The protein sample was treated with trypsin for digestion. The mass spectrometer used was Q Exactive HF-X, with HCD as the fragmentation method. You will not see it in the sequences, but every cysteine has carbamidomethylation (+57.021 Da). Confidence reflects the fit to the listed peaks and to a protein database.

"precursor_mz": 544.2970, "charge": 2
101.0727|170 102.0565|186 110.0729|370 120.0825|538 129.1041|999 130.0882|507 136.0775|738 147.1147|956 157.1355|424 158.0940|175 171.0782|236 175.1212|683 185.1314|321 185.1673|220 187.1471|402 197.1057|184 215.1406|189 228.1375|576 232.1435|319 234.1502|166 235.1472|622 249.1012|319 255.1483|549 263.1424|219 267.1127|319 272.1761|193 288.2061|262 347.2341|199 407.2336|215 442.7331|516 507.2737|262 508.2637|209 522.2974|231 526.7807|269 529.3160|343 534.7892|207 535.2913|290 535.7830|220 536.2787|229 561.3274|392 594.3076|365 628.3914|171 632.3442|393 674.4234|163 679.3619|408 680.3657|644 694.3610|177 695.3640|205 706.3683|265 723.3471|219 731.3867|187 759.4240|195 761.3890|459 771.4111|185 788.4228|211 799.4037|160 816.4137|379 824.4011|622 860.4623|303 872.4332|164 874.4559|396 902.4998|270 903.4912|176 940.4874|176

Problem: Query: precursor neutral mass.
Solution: 1086.579 Da. Working: subtract the proton mass 1.00728 from the m/z, then multiply by 2.

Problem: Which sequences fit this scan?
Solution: GRDMVSGLPR
P(correct): 99%

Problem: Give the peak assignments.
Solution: 175.1212: y1 | 255.1483: y2-NH3 | 874.4559: y8 | 816.4137: b8 | 529.3160: y5 | 535.2913: parent-H2O++ | 507.2737: y9-NH3++ | 535.7830: parent-NH3++ | 788.4228: a8 | 759.4240: y7 | 272.1761: y2 | 197.1057: b2-NH3 | 158.0940: y1-NH3 | 628.3914: y6

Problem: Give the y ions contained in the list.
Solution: y1, y2, y5, y6, y7 and y8.

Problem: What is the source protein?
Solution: Cell shape-determining protein MreB (mreB, A0A2R7ZZ48, Carnobacterium divergens), residues 225 to 234 (shared; other genes: 1).

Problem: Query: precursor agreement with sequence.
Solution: With a calculated m/z of 544.2875, the error comes to +17.5 ppm.

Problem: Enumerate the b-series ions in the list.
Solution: b8.